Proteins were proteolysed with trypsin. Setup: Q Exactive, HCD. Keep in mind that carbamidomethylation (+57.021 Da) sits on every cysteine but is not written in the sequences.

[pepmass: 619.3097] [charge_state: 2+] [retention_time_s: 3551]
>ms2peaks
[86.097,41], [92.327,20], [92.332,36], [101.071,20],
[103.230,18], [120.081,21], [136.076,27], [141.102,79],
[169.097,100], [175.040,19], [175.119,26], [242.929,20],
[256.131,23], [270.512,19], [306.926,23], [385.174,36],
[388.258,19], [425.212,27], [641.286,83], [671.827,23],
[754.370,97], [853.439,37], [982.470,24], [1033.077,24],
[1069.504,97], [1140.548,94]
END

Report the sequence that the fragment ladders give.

At charge 2+, a precursor m/z of 619.3097 gives a neutral mass of 1236.605 Da.

y-ion series, C-terminus onward, starting at 19.018 (water plus a proton):
y1 175.119: +156.101 = R
y3 425.212: +250.093 = maybe S + Y; order not shown
y5 641.286: +216.074 = maybe D + T, or E + S; order not shown
y6 754.370: +113.084 = L/I
y7 853.439: +99.069 = V
y8 982.470: +129.031 = E
y9 1069.504: +87.034 = S
y10 1140.548: +71.044 = A
Mass difference, last y ion to MH+: 97.06 = P

b series, read from the N-terminus, starting from a proton (1.007):
b2 169.097: +168.090 = maybe A + P; order not shown
b3 256.131: +87.034 = S
b4 385.174: +129.043 = E

These singly charged ions give only part of the sequence: PASEVL<216.074><250.093>R. I and L are not distinguished.

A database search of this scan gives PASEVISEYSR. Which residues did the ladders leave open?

- SE: calculated 216.075, observed 216.074
- YS: calculated 250.095, observed 250.093
Peptide mass: 1236.599 Da (calculated).

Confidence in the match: high
Labelled peaks:
169.097	b2
754.370	y6
1069.504	y9
1140.548	y10
641.286	y5
141.102	a2
86.097	imm. L/I
853.439	y7
385.174	b4
136.076	imm. Y
425.212	y3
175.119	y1
982.470	y8
256.131	b3